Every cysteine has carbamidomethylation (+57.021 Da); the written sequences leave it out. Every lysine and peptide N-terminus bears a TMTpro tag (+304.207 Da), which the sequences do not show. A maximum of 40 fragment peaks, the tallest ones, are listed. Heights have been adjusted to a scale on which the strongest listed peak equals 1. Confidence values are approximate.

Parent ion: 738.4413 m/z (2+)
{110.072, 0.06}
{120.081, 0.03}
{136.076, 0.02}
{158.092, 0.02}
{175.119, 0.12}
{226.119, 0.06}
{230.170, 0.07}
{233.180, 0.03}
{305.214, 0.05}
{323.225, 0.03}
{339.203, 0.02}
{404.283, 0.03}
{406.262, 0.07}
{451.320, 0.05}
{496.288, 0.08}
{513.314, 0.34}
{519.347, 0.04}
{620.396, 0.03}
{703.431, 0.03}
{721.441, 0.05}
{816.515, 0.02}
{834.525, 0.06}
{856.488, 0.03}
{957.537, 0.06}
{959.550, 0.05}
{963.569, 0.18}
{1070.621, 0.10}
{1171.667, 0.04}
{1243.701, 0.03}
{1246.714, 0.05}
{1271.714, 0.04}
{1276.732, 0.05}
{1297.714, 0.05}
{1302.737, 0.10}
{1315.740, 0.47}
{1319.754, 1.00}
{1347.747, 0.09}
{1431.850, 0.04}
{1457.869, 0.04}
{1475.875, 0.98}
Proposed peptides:
- TLTTLEPQLR [0.99]
Modified residues: only the fixed ones
Molecular formula: C59[13C]7H115N15[15N]2O20
Precursor error: +0.0 ppm
Bonds covered: 7 of 9
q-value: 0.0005
Protein: Titin (TTN, A0A9F5I8Y1)
Location: 4183-4192
Species: Python bivittatus
Observed mass: 1474.868 Da
Fragment assignments: 158.092: y1-NH3 | 175.119: y1 | 305.214: intact tag | 339.203: int. PQL | 406.262: b1 | 496.288: y4-NH3 | 513.314: y4 | 519.347: b2 | 620.396: b3 | 703.431: b4-H2O | 721.441: b4 | 816.515: b5-H2O | 834.525: b5 | 856.488: y7 | 957.537: y8 | 963.569: b6 | 1070.621: y9 | 1475.875: precursor

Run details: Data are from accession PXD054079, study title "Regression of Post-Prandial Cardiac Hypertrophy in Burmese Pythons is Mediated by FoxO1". Sample origin: Python bivittatus. Experimental condition: material: heart ventricle tissue; mixed: pooled feeding timepoints (TMT multiplex). Digest: trypsin. Data were collected on Q Exactive HF-X. Charge deconvolution was applied to those fragments whose charge was readable.